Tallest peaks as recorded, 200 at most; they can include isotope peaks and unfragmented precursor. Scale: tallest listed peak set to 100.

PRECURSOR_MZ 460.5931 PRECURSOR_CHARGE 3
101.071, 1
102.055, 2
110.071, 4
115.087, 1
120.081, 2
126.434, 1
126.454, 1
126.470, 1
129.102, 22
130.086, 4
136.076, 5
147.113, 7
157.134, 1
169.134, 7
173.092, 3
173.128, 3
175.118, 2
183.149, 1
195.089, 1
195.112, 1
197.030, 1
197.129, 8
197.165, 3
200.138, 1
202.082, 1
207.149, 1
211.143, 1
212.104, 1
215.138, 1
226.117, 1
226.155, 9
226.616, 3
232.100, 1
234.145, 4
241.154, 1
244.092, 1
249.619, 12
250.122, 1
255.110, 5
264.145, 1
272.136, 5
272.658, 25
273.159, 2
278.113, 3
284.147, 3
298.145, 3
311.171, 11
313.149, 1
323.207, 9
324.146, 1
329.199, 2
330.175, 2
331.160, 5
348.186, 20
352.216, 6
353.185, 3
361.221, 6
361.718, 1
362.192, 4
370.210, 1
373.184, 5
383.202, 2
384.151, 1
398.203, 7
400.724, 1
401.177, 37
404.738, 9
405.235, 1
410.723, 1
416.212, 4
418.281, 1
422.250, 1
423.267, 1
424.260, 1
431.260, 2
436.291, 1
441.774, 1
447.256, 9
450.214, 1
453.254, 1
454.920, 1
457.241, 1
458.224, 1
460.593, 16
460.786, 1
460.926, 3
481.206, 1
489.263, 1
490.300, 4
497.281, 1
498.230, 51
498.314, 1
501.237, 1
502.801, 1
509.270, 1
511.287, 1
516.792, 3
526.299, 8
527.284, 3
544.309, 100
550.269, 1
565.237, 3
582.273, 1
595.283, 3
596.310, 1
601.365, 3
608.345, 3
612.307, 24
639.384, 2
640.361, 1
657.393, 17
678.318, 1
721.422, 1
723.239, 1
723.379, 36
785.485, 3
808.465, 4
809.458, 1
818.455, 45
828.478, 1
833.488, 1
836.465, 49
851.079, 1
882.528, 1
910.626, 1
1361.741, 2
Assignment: DREPPKLPVNSK (high)
Molecular formula: C60H102N18O19
Calculated mass: 1378.7569 Da
Mass error: +0.4 ppm
Share of listed intensity explained: 82%
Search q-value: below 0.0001
Protein match: Uncharacterized protein (SMACR_12812, A0A8S8ZV57)
Taxon: Sordaria macrospora
Neutral mass: 1378.757 Da
Ion assignments:
544.309 y5
498.230 b4
836.465 b7
818.455 b7-H2O
401.177 b3
723.379 b6
272.658 y5^2+
129.102 y1-H2O
348.186 y3
657.393 y6
460.593 precursor^3+
249.619 b4^2+
311.171 internal PVN
447.256 y4
226.155 internal PK
323.207 internal PPK
197.129 internal PV
526.299 y5-H2O
147.113 y1
169.134 internal PV-CO
398.203 internal PVNS
331.160 y3-NH3
373.184 a3
272.136 b2
255.110 b2-NH3
130.086 y1-NH3
490.300 y9^2+
808.465 a7
234.145 y2
362.192 b6^2+
785.485 y7
527.284 y5-NH3
595.283 b5
460.926 precursor^3+ iso1
353.185 b6-H2O^2+
516.792 b9^2+
298.145 b5^2+
383.202 internal REP
330.175 y3-H2O
329.199 y6^2+
639.384 y6-H2O
102.055 immonium E
273.159 y5^2+ iso1
202.082 internal NS
436.291 internal PPKL
422.250 y11^3+
211.143 internal LP
183.149 internal LP-CO
441.774 y8^2+
640.361 y6-NH3
264.145 y5-NH3^2+
454.920 precursor-NH3^3+
481.206 b4-NH3
250.122 b4^2+ iso1
384.151 b3-NH3
195.112 internal PP

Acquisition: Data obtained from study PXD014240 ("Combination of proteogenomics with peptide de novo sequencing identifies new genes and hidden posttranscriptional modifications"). This sample is of Sordaria macrospora origin. Sample conditions: strain: R19027 (wild type); genotype: wild type; genome: PRJNA391581; material: mycelium; time: 7 days; medium: BMM liquid medium; method: trypsin digestion, pH 8. Peptides were produced with trypsin as the protease.